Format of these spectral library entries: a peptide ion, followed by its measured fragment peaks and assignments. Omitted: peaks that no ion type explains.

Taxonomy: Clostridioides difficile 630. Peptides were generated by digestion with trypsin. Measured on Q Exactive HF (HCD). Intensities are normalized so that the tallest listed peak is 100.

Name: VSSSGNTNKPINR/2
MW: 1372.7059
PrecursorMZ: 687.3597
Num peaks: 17
112.087 18 immonium R-NH3
175.119 81 y1
187.107 20 b2
256.130 10 b3-H2O
499.299 100 y4
550.793 17 y10++
594.309 26 y11++
627.393 22 y5
629.316 9 y12-NH3++
637.827 35 y12++
678.352 16 parent-H2O++
741.437 20 y6
842.483 25 y7
956.521 16 y8
1013.545 23 y9
1100.578 19 y10
1187.610 18 y11
Confidence in the match: 99%